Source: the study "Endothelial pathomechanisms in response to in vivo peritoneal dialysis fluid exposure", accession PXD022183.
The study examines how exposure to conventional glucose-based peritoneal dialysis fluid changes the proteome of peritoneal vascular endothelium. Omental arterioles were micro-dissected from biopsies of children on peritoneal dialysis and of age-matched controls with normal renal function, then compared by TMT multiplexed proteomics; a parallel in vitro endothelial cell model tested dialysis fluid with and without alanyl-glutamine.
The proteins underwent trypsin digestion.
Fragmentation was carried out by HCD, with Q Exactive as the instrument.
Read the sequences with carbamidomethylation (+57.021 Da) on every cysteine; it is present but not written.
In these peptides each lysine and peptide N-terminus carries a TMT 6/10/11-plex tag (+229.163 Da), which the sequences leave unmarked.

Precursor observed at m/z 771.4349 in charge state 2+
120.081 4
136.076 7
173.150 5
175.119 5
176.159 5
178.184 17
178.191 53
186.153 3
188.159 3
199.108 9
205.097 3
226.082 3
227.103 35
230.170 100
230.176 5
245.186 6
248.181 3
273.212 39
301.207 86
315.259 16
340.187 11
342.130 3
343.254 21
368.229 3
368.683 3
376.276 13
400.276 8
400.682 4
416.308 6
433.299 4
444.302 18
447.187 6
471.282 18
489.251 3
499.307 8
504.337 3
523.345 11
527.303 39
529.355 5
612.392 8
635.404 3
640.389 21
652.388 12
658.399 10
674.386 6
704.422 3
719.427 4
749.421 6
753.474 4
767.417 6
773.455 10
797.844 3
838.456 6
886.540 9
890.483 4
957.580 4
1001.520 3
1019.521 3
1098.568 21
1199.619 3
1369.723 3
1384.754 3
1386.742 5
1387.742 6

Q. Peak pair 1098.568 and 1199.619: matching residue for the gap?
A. The distance between the peaks is 101.051, which fits the residue mass of threonine (T), 101.048.

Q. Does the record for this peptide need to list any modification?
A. The answer is no.

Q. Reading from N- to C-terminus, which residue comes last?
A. Lysine [K].

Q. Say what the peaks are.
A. {"immonium F": 120.081, "immonium Y": 136.076, "tag ion": 230.170, "a1": 315.259, "b1": 343.254, "y1": 376.276, "a2": 416.308, "b2": 444.302, "int. PYAD": 447.187, "y2": 523.345, "y3": 652.388, "b4": 704.422, "y4": 767.417, "y5": 838.456, "b6": 890.483, "y6": 1001.520, "b7": 1019.521, "y7": 1098.568, "y8": 1199.619}

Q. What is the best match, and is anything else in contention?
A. LTPYADEFK [99%]

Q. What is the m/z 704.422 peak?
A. m/z 704.422 is due to b4, that is, the first 4 residues (LTPY), charge 1+.

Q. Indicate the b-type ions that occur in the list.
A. b1, b2, b4, b6 and b7.

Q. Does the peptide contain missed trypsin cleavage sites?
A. There are none.

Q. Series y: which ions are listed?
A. y1, y2, y3, y4, y5, y6, y7 and y8.